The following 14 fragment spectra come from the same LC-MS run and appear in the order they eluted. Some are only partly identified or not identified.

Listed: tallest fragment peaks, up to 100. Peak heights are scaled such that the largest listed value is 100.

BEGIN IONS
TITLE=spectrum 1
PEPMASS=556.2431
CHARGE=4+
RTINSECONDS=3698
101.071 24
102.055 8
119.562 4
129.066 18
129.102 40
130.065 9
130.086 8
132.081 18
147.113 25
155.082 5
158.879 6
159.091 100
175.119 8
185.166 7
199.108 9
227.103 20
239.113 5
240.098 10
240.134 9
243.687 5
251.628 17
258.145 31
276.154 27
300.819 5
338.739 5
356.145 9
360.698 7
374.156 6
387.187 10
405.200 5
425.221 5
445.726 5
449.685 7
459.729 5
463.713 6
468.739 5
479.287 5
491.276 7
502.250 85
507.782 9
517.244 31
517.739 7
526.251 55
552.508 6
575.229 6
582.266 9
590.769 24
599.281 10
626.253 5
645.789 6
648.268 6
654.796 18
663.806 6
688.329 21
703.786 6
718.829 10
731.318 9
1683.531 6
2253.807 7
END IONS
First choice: KRGHTAS(+79.97)ESDEQQWPEEK, 55%; or KRGHT(+79.97)ASESDEQQWPEEK, 40%
The fragments leave the site open.
Taxon: Homo sapiens
Peak labels, taking the likeliest candidate: y1 = 147.113, y2 = 276.154, y3 = 405.200, y4 = 502.250, y4++ = 251.628, y5 = 688.329, b4 = 479.287, b10++ = 575.229, b12++ = 703.786, y1-H2O = 129.102, y1-NH3 = 130.086, y2-H2O = 258.145, y3-H2O = 387.187, y7-H2O++ = 463.713, b7-H3PO4++ = 360.698, b8-H3PO4++ = 425.221, b9-H3PO4++ = 468.739, b10-H3PO4++ = 526.251, b11-H3PO4++ = 590.769, b12-H3PO4++ = 654.796, b13-H3PO4++ = 718.829, internal PE-CO = 199.108, internal PE = 227.103, internal HT = 239.113, internal PEE = 356.145, Imm-Q = 101.071, Imm-E = 102.055, Imm-W = 159.091

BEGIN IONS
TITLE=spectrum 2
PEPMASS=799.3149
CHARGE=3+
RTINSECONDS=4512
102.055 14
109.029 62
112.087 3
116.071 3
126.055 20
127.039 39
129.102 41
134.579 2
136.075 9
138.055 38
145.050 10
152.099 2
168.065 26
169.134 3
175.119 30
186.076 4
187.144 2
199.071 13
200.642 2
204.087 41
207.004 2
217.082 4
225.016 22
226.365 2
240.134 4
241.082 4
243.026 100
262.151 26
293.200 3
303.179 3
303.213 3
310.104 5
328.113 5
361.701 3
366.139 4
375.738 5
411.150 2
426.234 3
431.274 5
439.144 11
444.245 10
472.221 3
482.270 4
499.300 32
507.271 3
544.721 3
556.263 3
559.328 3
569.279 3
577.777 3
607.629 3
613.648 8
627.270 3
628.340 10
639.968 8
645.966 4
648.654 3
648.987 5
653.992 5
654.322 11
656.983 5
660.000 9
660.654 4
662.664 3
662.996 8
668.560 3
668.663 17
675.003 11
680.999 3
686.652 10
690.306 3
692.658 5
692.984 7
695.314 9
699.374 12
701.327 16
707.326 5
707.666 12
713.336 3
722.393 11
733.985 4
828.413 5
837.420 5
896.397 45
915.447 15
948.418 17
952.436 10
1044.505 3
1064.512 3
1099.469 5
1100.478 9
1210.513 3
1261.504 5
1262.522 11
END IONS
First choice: KSLDS(+79.97)DESEDEEDDYQQKR, 60%; or KSLDSDES(+79.97)EDEEDDYQQKR, 25%; or KS(+79.97)LDSDESEDEEDDYQQKR, 10%
The fragments leave the site open.
Taxon: Homo sapiens
Peak labels, taking the likeliest candidate: y1 = 175.119, y2 = 303.213, y3 = 431.274, y4 = 559.328, y5 = 722.393, y5++ = 361.701, y6 = 837.420, y7 = 952.436, y9 = 1210.513, b4 = 444.245, b4-H2O = 426.234, b10-H3PO4++ = 544.721, Imm-E = 102.055, Imm-R-NH3 = 112.087, Imm-Y = 136.075

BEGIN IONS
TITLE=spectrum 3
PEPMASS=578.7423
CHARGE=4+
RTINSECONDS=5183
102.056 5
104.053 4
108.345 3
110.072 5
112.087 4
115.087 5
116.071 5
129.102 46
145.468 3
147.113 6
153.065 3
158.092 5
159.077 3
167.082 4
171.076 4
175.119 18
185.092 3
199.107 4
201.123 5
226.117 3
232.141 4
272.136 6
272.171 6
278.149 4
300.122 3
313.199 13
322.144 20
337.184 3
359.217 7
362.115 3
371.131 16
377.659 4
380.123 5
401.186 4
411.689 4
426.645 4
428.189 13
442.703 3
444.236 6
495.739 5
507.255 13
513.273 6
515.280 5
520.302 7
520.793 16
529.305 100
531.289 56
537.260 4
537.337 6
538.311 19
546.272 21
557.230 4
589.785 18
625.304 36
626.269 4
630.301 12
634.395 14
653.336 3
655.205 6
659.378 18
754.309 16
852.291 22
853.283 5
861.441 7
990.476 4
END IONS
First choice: RDS(+79.97)SES(+79.97)QLASTESDKPTTGR, 60%; or RDSS(+79.97)ES(+79.97)QLASTESDKPTTGR, 40%
The fragments leave the site open.
Taxon: Homo sapiens
Peak labels, taking the likeliest candidate: y1 = 175.119, y2 = 232.141, y5 = 531.289, y6 = 659.378, y8 = 861.441, y9 = 990.476, y9++ = 495.739, y10++ = 546.272, y11++ = 589.785, y12++ = 625.304, b2 = 272.136, b5 = 655.205, y1-NH3 = 158.092, y5-H2O = 513.273, y10-H2O++ = 537.260, b4-H3PO4 = 428.189, b5-H3PO4 = 557.230, b7-H3PO4 = 852.291, b7-H3PO4++ = 426.645, Imm-E = 102.056, Imm-R-NH3 = 112.087

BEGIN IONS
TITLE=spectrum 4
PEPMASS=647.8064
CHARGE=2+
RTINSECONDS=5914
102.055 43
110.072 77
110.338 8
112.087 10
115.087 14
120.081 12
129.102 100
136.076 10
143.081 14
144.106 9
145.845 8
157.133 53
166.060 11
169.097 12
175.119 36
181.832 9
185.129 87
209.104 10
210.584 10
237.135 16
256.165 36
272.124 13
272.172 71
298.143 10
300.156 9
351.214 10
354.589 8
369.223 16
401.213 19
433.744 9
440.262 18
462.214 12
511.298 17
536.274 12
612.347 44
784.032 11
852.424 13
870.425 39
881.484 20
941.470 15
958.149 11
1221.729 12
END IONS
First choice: LAAAEETAVS(+79.97)PR, 99%
Molecular formula: C51H88N15O22P; Taxon: Homo sapiens
Peak labels: y1 = 175.119, y2 = 272.172, b2 = 185.129, b3 = 256.165, y4-H3PO4 = 440.262, y5-H3PO4 = 511.298, y6-H3PO4 = 612.347, y8-H3PO4 = 870.425, y9-H3PO4 = 941.470, a2 = 157.133, internal AA-CO = 115.087, internal AA = 143.081, internal AAE = 272.124, Imm-E = 102.055, Imm-R-NH3 = 112.087

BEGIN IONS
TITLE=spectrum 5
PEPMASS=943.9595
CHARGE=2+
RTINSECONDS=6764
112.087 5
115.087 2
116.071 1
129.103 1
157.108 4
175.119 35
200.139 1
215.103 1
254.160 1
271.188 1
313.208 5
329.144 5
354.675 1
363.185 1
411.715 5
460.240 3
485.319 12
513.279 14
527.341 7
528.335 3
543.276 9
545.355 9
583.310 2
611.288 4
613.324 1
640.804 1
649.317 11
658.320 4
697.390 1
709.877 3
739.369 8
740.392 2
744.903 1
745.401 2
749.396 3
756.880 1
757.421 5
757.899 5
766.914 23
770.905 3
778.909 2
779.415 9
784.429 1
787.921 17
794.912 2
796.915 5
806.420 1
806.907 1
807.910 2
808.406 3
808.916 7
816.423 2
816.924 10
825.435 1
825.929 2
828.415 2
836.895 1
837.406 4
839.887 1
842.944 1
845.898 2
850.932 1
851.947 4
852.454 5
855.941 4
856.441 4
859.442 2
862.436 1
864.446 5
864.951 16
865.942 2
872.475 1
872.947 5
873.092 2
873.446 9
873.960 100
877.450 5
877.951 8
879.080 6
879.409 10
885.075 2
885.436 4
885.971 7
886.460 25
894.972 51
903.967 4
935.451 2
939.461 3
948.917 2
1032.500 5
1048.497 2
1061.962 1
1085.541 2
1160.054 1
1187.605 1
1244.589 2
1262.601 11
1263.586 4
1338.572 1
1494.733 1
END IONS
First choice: VDNLTYRTS(+79.97)PDTLRR, 80%; or VDNLTYRTSPDT(+79.97)LRR, 10%; or VDNLTYRT(+79.97)SPDTLRR, 10%
The fragments leave the site open.
Taxon: Homo sapiens
Peak labels, taking the likeliest candidate: y1 = 175.119, y4 = 545.355, y6 = 757.421, y13++ = 836.895, b2 = 215.103, b3 = 329.144, b5 = 543.276, b7 = 862.436, y1-H2O = 157.108, y2-H2O = 313.208, y4-H2O = 527.341, y4-NH3 = 528.335, y6-NH3 = 740.392, y13-H3PO4++ = 787.921, y13-NH3++ = 828.415, y14-H2O++ = 885.436, b9-H3PO4 = 1032.500, b11-H3PO4 = 1244.589, b14-H3PO4++ = 807.910, p-H3PO4++ = 894.972, p-NH3++ = 935.451, Imm-R-NH3 = 112.087, b14-H3PO4++ iso1 = 808.406

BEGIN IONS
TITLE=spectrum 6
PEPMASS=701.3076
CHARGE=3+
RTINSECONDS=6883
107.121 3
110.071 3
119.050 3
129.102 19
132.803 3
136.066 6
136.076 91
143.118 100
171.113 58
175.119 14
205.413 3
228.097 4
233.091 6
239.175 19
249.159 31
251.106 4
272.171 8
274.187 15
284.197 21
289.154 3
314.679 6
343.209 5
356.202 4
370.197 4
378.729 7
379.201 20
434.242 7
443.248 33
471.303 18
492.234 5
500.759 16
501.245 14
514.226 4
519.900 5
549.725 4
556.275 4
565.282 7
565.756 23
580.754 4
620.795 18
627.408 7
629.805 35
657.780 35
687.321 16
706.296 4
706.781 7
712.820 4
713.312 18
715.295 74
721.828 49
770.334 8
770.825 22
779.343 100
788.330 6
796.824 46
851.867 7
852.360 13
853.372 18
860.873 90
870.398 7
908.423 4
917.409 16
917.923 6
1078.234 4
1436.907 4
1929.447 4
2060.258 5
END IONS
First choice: GLLYDS(+79.97)DEEDEERPARK, 99%
Molecular formula: C84H133N24O37P; Taxon: Homo sapiens
Peak labels: y4 = 471.303, y5 = 627.408, y6++ = 378.729, y7++ = 443.248, y8++ = 500.759, y9++ = 565.282, y10++ = 629.805, y11++ = 687.321, y12++ = 770.825, b2 = 171.113, b3 = 284.197, y1-H2O = 129.102, y7-H2O++ = 434.242, y9-H2O++ = 556.275, y10-H2O++ = 620.795, y12-H3PO4++ = 721.828, y13-H3PO4++ = 779.343, y14-H3PO4++ = 860.873, y15-H3PO4++ = 917.409, a2 = 143.118, Imm-Y = 136.076

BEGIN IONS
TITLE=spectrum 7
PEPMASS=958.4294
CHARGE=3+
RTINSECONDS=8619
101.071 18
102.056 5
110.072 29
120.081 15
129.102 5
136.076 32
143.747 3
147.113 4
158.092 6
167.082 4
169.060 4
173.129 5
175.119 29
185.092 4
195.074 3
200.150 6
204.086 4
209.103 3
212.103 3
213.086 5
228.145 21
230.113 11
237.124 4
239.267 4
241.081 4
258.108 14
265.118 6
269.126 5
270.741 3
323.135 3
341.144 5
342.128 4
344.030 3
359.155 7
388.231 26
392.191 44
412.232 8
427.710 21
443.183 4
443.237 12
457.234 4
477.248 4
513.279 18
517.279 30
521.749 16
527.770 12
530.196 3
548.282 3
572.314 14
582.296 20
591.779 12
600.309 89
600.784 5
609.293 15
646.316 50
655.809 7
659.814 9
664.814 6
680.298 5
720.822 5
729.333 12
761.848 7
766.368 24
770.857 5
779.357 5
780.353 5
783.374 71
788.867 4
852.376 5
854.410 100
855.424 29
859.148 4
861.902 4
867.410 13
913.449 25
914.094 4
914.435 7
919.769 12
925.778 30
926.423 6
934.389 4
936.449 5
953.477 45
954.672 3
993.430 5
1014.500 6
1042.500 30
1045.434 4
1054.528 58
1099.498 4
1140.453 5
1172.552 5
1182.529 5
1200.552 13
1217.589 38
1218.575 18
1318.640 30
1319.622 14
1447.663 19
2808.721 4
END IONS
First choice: RAPSTSPS(+79.97)FEGTQETYTVAHEENVR, 80%; or RAPSTS(+79.97)PSFEGTQETYTVAHEENVR, 20%
The fragments leave the site open.
Taxon: Homo sapiens
Peak labels, taking the likeliest candidate: y1 = 175.119, y3 = 388.231, y4 = 517.279, y5 = 646.316, y6 = 783.374, y6++ = 392.191, y7 = 854.410, y7++ = 427.710, y8 = 953.477, y8++ = 477.248, y9 = 1054.528, y9++ = 527.770, y10 = 1217.589, y10++ = 609.293, y11 = 1318.640, y11++ = 659.814, y12 = 1447.663, y15++ = 867.410, b2 = 228.145, b4 = 412.232, b5 = 513.279, b6 = 600.309, y1-NH3 = 158.092, y8-NH3 = 936.449, y13-H2O++ = 779.357, y21-H3PO4++ = 1182.529, b6-H2O = 582.296, b9-H3PO4 = 913.449, b9-H2O = 993.430, b9-H3PO4++ = 457.234, b10-H3PO4 = 1042.500, b10-H3PO4++ = 521.749, b12-H3PO4 = 1200.552, b12-H3PO4++ = 600.784, b13-H3PO4++ = 664.814, b14-H3PO4++ = 729.333, a2 = 200.150, a6 = 572.314, p-H3PO4+++ = 925.778, internal PS-H2O = 167.082, internal PS = 185.092, internal AH = 209.103, internal TQ-H2O = 212.103, internal TQ = 230.113, internal TY-CO = 237.124, internal QE = 258.108, internal TY = 265.118, internal TQE-H2O = 341.144, internal TQE = 359.155, Imm-Q = 101.071, Imm-E = 102.056, Imm-H = 110.072, Imm-F = 120.081, Imm-Y = 136.076

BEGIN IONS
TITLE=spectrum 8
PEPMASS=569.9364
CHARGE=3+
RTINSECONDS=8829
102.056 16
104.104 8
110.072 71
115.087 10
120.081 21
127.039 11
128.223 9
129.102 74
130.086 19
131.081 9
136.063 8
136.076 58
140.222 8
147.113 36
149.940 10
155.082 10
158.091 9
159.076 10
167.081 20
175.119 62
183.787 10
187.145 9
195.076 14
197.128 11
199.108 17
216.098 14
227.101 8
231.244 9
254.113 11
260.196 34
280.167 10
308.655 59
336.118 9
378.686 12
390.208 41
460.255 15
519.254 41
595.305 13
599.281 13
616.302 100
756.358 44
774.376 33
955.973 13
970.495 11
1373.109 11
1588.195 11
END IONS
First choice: ASSPSPLT(+79.97)IGTPESQR, 35%; or ASSPS(+79.97)PLTIGTPESQR, 25%; or ASS(+79.97)PSPLTIGTPESQR, 20%; or ASSPSPLTIGT(+79.97)PESQR, 10%
The fragments leave the site open.
Taxon: Homo sapiens
Peak labels, taking the likeliest candidate: y1 = 175.119, y3 = 390.208, y4 = 519.254, y5 = 616.302, y5++ = 308.655, y7 = 774.376, b2 = 159.076, y1-NH3 = 158.091, y5-NH3 = 599.281, y7-H2O = 756.358, y7-H2O++ = 378.686, y9-H3PO4 = 970.495, a2 = 131.081, internal TP = 199.108, internal SQ = 216.098, internal PE = 227.101, Imm-E = 102.056

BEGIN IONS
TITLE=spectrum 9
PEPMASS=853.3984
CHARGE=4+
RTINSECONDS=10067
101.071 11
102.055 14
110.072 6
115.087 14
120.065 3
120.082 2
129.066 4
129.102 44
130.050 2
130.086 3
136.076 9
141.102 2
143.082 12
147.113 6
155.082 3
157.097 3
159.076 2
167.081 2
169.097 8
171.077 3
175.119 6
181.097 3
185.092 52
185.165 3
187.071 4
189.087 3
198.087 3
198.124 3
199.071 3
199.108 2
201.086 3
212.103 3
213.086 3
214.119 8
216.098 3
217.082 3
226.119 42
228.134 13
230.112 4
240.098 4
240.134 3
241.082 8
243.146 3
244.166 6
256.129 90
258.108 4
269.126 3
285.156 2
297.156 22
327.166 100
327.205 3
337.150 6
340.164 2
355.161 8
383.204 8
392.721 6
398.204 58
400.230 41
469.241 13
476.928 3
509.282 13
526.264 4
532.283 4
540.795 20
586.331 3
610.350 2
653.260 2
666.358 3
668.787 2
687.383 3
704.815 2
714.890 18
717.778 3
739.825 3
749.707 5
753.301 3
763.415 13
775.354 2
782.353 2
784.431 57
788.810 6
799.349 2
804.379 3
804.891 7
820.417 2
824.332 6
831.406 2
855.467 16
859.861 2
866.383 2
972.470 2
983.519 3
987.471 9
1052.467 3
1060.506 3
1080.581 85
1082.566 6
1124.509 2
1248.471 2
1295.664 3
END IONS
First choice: (+42.01)-AAAAAAGSGT(+79.97)PREEEGPAGEAAASQPQAPTSVPGAR, 55%; or (+42.01)-AAAAAAGS(+79.97)GTPREEEGPAGEAAASQPQAPTSVPGAR, 30%; or (+42.01)-AAAAAAGSGTPREEEGPAGEAAAS(+79.97)QPQAPTSVPGAR, 5%
The fragments leave the site open.
Taxon: Homo sapiens
Peak labels, taking the likeliest candidate: y1 = 175.119, y4 = 400.230, y6 = 586.331, y7 = 687.383, y8 = 784.431, y8++ = 392.721, y9 = 855.467, y10 = 983.519, y11 = 1080.581, y11++ = 540.795, y13 = 1295.664, b2 = 185.092, b3 = 256.129, b4 = 327.166, b5 = 398.204, b6 = 469.241, b7 = 526.264, y4-NH3 = 383.204, y6-NH3++ = 285.156, y11-NH3++ = 532.283, b2-H2O = 167.081, a2 = 157.097, a3 = 228.134, internal AA-CO = 115.087, internal AG = 129.066, internal PA-CO = 141.102, internal AA = 143.082, internal GP = 155.082, internal AS = 159.076, internal PA = 169.097, internal TS-H2O = 171.077, internal PT-H2O = 181.097, internal EG = 187.071, internal TS = 189.087, internal SQ-H2O = 198.087, internal QP-CO = 198.124, internal PT = 199.108, internal EA = 201.086, internal AAS-H2O = 212.103, internal AAA = 214.119, internal SQ = 216.098, internal QP = 226.119, internal AAS = 230.112, internal AGE-H2O = 240.098, internal AGE = 258.108, internal PQA = 297.156, internal EGPA = 355.161, Imm-Q = 101.071, Imm-E = 102.055

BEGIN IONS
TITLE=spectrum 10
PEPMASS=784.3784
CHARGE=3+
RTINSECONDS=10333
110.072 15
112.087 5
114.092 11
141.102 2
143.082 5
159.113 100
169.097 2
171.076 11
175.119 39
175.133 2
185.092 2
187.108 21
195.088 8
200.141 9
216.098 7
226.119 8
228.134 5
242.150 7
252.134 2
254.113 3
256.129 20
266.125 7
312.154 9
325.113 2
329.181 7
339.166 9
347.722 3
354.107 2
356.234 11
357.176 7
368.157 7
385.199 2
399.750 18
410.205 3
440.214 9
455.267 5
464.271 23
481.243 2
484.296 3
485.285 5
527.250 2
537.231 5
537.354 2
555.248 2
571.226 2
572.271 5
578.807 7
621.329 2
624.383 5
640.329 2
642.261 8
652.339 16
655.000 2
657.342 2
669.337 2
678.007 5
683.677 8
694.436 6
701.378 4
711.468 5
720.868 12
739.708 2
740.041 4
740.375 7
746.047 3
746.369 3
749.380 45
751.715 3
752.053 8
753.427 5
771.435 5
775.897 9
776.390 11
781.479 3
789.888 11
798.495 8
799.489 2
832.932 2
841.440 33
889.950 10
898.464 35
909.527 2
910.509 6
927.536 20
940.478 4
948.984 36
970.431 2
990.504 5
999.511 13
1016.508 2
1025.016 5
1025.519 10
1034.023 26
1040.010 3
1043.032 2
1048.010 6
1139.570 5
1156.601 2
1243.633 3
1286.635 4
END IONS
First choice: SVS(+79.97)TTNIAGHFNDESPLGLRR, 95%
Molecular formula: C96H156N31O36P; Taxon: Homo sapiens
Peak labels: y1 = 175.119, y6 = 711.468, y6++ = 356.234, y7 = 798.495, y7++ = 399.750, y8 = 927.536, y8++ = 464.271, y10 = 1156.601, y10++ = 578.807, y11++ = 652.339, y12++ = 720.868, y13++ = 749.380, y15++ = 841.440, y16++ = 898.464, y17++ = 948.984, y18++ = 999.511, b2 = 187.108, b3 = 354.107, y4-NH3 = 484.296, y6-NH3 = 694.436, y6-NH3++ = 347.722, y8-H2O = 909.527, y8-NH3 = 910.509, y8-H2O++ = 455.267, y10-NH3 = 1139.570, y11-NH3 = 1286.635, y13-H2O++ = 740.375, y14-H2O++ = 775.897, y14-NH3++ = 776.390, y15-NH3++ = 832.932, y16-NH3++ = 889.950, y17-NH3++ = 940.478, y18-H2O++ = 990.504, y19-H3PO4++ = 1034.023, b2-H2O = 169.097, b3-H3PO4 = 256.129, b4-H3PO4 = 357.176, b6-H3PO4 = 572.271, b20-H3PO4++ = 1040.010, a2 = 159.113, p-H3PO4+++ = 751.715, internal SP = 185.092, internal GH = 195.088, internal NI-CO = 200.141, internal TN = 216.098, internal NI = 228.134, internal IAG = 242.150, internal AGH = 266.125, internal TNI = 329.181, internal PLGLR = 537.354, Imm-H = 110.072, Imm-R-NH3 = 112.087

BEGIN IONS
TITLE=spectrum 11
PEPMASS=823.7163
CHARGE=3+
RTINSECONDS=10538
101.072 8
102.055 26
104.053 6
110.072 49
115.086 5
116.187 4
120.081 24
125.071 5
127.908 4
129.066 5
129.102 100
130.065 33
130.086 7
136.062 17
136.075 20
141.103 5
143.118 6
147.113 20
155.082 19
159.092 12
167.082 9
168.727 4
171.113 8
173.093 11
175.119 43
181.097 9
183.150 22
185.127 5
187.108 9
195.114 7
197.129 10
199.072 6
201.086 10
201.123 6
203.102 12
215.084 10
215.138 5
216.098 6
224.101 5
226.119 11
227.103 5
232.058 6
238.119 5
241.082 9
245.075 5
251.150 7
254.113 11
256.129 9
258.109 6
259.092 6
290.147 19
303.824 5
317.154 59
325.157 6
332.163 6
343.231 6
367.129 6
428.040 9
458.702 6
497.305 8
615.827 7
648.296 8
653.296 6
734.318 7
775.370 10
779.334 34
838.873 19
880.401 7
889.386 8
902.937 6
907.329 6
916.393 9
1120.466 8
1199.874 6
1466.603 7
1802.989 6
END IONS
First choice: KLTATPT(+79.97)PLGGMTGFHMQTEDR, 55%; or KLTAT(+79.97)PTPLGGMTGFHMQTEDR, 35%
The fragments leave the site open.
Taxon: Homo sapiens
Peak labels, taking the likeliest candidate: y1 = 175.119, y2 = 290.147, y5 = 648.296, y6 = 779.334, y7 = 916.393, y7++ = 458.702, y9 = 1120.466, y13 = 1466.603, y15++ = 838.873, b3 = 343.231, y16-H3PO4++ = 880.401, b5-H2O = 497.305, b7-H2O = 775.370, Imm-Q = 101.072, Imm-E = 102.055, Imm-M = 104.053, Imm-H = 110.072, Imm-F = 120.081

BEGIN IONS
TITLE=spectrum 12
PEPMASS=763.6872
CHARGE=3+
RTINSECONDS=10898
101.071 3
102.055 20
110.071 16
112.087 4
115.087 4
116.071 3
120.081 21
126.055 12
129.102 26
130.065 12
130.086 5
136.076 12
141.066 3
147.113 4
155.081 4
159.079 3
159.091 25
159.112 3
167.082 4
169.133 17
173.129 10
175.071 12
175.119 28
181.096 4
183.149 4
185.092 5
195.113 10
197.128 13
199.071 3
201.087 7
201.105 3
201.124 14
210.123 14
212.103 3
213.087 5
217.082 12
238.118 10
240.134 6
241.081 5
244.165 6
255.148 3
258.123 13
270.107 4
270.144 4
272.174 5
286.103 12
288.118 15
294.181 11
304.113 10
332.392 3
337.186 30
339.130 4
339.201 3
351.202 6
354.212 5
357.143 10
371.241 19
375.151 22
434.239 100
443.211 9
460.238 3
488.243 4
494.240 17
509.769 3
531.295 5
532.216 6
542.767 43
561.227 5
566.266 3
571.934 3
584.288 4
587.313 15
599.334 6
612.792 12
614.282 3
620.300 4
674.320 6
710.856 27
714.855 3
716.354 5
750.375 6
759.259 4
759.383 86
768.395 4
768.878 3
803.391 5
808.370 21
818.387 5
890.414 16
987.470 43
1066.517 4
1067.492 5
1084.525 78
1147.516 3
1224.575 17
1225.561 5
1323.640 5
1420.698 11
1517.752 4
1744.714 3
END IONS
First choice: ISSEAWPPVGT(+79.97)PPSSESEPVR, 99%
Molecular formula: C97H150N25O37P; Taxon: Homo sapiens
Peak labels: y1 = 175.119, y3 = 371.241, y5 = 587.313, y6 = 716.354, y7 = 803.391, y8 = 890.414, y9 = 987.470, y9++ = 494.240, y10 = 1084.525, y10++ = 542.767, y15++ = 808.370, b2 = 201.124, b5 = 488.243, b6 = 674.320, y3-NH3 = 354.212, y10-H2O = 1066.517, y10-NH3 = 1067.492, y11-H3PO4++ = 584.288, y12-H3PO4 = 1224.575, y12-H3PO4++ = 612.792, y13-H3PO4 = 1323.640, y14-H3PO4 = 1420.698, y14-H3PO4++ = 710.856, y15-H3PO4 = 1517.752, y15-H3PO4++ = 759.383, b3-H2O = 270.144, a2 = 173.129, a5 = 460.238, internal PS-H2O = 167.082, internal PV-CO = 169.133, internal SS = 175.071, internal PS = 185.092, internal PP = 195.113, internal PV = 197.128, internal SE-H2O = 199.071, internal EA = 201.087, internal SE = 217.082, internal AW = 258.123, internal SEA-H2O = 270.107, internal SSE-H2O = 286.103, internal SEA = 288.118, internal PPV = 294.181, internal SSE = 304.113, internal PPVG = 351.202, internal SSEA = 375.151, internal PPVGT(+79.97) = 532.216, Imm-E = 102.055, Imm-R-NH3 = 112.087, Imm-W = 159.091

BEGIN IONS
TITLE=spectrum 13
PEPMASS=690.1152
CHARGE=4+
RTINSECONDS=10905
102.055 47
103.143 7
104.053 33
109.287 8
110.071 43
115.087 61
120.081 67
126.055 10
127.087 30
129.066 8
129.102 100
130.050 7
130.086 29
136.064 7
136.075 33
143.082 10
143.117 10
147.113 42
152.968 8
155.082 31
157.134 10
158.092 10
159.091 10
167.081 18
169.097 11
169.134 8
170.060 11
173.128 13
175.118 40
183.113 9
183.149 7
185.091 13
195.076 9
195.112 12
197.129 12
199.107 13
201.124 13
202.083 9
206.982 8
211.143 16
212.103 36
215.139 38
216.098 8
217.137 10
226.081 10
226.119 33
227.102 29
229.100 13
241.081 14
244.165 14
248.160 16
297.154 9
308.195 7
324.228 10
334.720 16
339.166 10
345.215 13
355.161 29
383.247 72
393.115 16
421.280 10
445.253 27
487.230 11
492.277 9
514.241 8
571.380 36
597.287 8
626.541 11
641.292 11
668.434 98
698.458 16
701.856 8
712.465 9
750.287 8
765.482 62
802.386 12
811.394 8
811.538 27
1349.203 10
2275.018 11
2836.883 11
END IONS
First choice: KKASLVALPEQTASEEET(+79.97)PPPLLTK, 45%; or KKASLVALPEQTAS(+79.97)EEETPPPLLTK, 25%; or KKASLVALPEQT(+79.97)ASEEETPPPLLTK, 20%
The fragments leave the site open.
Taxon: Homo sapiens
Peak labels, taking the likeliest candidate: y1 = 147.113, y2 = 248.160, y5 = 571.380, y6 = 668.434, y6++ = 334.720, y7 = 765.482, y7++ = 383.247, b2++ = 129.102, b7 = 698.458, b8 = 811.538, y1-NH3 = 130.086, internal PPL = 308.195, internal PLL = 324.228, internal PEQ = 355.161, internal PPLL = 421.280, Imm-E = 102.055

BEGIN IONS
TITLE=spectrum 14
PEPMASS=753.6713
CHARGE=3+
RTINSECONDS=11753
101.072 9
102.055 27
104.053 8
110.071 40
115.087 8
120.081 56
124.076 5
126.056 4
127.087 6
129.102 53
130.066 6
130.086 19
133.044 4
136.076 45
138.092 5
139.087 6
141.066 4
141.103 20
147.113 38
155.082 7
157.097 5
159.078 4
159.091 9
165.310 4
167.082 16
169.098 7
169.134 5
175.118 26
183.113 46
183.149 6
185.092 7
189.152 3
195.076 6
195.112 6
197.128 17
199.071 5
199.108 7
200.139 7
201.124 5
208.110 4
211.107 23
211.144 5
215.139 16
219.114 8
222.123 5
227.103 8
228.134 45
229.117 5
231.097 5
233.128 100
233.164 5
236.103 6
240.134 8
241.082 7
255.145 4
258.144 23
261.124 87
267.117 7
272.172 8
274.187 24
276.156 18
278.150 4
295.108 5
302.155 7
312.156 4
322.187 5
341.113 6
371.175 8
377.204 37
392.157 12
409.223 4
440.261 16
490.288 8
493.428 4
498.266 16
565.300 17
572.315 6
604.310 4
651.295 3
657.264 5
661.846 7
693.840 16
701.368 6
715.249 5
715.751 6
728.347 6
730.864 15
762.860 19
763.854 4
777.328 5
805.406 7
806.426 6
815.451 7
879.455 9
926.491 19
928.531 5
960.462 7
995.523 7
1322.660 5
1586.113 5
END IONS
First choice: INPYMSS(+79.97)PC(+57.02)HIEM(+15.99)ILTEK, 95%
Molecular formula: C94H152N23O33PS3; Taxon: Homo sapiens
Peak labels: y1 = 147.113, y2 = 276.156, y3 = 377.204, y4 = 490.288, y7 = 879.455, y9++ = 565.300, y11++ = 693.840, b2 = 228.134, y1-H2O = 129.102, y1-NH3 = 130.086, y2-H2O = 258.144, y2-NH3++ = 130.066, y7-CH4SO = 815.451, y8-CH4SO = 928.531, y11-CH4SO++ = 661.846, y12-H3PO4++ = 728.347, b2-NH3 = 211.107, a2 = 200.139, Imm-E = 102.055, Imm-M = 104.053, Imm-H = 110.071, Imm-C(cam) = 133.044, Imm-Y = 136.076

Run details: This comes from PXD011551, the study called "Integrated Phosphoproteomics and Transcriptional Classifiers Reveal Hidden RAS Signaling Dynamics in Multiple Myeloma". Source species: Homo sapiens. The sample: health: multiple myeloma; strain: MM.1S; extract: phosphopeptide enrichment (Fe3+-IMAC). Proteolysis was carried out with trypsin. Fragmentation by HCD; spectra measured on Q Exactive Plus.